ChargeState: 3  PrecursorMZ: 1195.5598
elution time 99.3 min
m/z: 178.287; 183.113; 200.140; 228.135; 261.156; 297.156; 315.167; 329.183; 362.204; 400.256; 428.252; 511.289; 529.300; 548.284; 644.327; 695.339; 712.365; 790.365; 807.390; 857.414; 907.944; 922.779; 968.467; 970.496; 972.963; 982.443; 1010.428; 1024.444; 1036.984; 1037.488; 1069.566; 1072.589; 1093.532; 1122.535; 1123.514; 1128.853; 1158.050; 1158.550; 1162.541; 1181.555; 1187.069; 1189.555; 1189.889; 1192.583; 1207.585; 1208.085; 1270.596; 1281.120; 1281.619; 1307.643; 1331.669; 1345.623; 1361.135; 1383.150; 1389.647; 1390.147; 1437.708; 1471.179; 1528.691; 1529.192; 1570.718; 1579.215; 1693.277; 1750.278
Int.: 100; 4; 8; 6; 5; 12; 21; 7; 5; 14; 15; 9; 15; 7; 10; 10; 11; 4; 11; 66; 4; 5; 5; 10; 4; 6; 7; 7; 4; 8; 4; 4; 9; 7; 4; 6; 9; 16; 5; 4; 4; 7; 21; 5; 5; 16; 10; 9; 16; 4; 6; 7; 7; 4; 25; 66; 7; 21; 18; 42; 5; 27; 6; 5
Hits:
#1 VTNLTDYGC(cam)FVEIEEGVE(me)GLVHVSEMDWTNK [60%]
#2 VTNLTDYGC(cam)FVEIEEGVEGLVHVSE(me)MDWTNK [10%]
#3 VTNLTDYGC(cam)FVEIEE(me)GVEGLVHVSEMDWTNK [5%]
#4 VTNLTDYGC(cam)FVEIE(me)EGVEGLVHVSEMDWTNK [5%]
Precursor neutral mass: 3583.658 Da
Fragment assignments under the best match: 261.156 [y2]; 362.204 [y3]; 548.284 [y4]; 1010.428 [y8]; 1345.623 [y11]; 907.944 [y16^2]; 1036.984 [y18^2]; 1093.532 [y19^2]; 1158.050 [y20^2]; 1207.585 [y21^2]; 1281.120 [y22^2]; 1361.135 [y23^2]; 1389.647 [y24^2]; 1471.179 [y25^2]; 1528.691 [y26^2]; 1579.215 [y27^2]; 1128.853 [y29^3]; 1162.541 [y30^3]; 315.167 [b3]; 428.252 [b4]; 529.300 [b5]; 644.327 [b6]; 807.390 [b7]; 1024.444 [b9]; 183.113 [b2-H2O]; 297.156 [b3-H2O]; 511.289 [b5-H2O]; 790.365 [b7-NH3]; 400.256 [a4]; 1189.555 [precursor-H2O^3]; 1189.889 [precursor-NH3^3]; 329.183 [internal TNL]; 1037.488 [y18^2+i]; 1158.550 [y20^2+i]; 1281.619 [y22^2+i]; 1390.147 [y24^2+i]; 1529.192 [y26^2+i]

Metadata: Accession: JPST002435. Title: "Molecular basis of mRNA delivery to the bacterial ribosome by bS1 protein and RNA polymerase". Derived from Escherichia coli. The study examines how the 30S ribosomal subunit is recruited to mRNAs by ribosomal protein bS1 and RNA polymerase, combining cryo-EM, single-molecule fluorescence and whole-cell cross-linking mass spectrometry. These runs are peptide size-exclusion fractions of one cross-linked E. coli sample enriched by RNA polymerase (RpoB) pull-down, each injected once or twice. Whole-cell cross-linking of E. coli, RpoB pull-down, digestion, peptide size-exclusion chromatography fractionation; LC-MS/MS on Orbitrap Fusion Lumos. Experimental condition: fraction: peptide SEC fraction 7. Protein digestion was performed with trypsin. For these measurements the instrument was Orbitrap Fusion Lumos and fragmentation was done by HCD.